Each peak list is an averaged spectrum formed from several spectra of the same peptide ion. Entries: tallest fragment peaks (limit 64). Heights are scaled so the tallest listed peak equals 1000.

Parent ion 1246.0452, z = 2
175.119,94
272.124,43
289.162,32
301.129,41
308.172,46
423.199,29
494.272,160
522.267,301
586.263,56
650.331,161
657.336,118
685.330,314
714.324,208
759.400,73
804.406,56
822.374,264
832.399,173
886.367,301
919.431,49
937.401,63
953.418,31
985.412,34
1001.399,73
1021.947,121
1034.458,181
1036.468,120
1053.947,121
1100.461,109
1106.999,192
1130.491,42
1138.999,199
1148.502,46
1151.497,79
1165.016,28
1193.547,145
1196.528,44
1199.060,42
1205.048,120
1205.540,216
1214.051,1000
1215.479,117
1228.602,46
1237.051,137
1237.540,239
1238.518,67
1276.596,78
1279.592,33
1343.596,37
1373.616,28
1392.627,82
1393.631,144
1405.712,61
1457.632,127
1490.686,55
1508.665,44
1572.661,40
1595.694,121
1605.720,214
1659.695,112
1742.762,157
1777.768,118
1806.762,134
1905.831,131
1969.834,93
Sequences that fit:
1. VDGLHYFSDNKDVDGDQTYM[+15.9949]R | 0.99
Molecular formula: C106H155N29O39S | Cleavages seen: 16 of 20 | Organism: Escherichia coli
Ions assigned: y(1)+ at 175.12, b(3)+ at 272.12, int HY at 301.13, int GLH at 308.17, int DGLH at 423.20, a(5)+ at 494.27, b(5)+ at 522.27, y(4)+ at 586.26, y(5)-CH4SO+ at 650.33, a(6)+ at 657.34, b(6)+ at 685.33, y(5)+ at 714.32, a(7)+ at 804.41, y(7)-CH4SO+ at 822.37, b(7)+ at 832.40, y(7)+ at 886.37, b(8)+ at 919.43, y(8)-CH4SO+ at 937.40, b(17)++ at 953.42, y(16)++ at 985.41, y(8)+ at 1001.40, y(17)-CH4SO++ at 1021.95, b(9)+ at 1034.46, y(9)-CH4SO+ at 1036.47, y(17)++ at 1053.95, y(9)+ at 1100.46, y(19)-CH4SO++ at 1107.00, b(10)-H2O+ at 1130.49, y(19)++ at 1139.00, b(10)+ at 1148.50, y(10)-CH4SO+ at 1151.50, parent-CH4SO++ at 1214.05, parent-H2O++ at 1237.05, parent-NH3++ at 1237.54, b(11)+ at 1276.60, y(11)-CH4SO+ at 1279.59, y(11)+ at 1343.60, b(12)-H2O+ at 1373.62, y(12)-CH4SO+ at 1393.63, y(12)+ at 1457.63, b(13)+ at 1490.69, y(13)-CH4SO+ at 1508.67, y(13)+ at 1572.66, y(14)-CH4SO+ at 1595.69, b(14)+ at 1605.72, y(14)+ at 1659.70, y(15)-CH4SO+ at 1742.76, b(16)+ at 1777.77, y(15)+ at 1806.76, b(17)+ at 1905.83, y(16)+ at 1969.83

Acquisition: Material from Escherichia coli was analysed. Method used for fragmentation: HCD.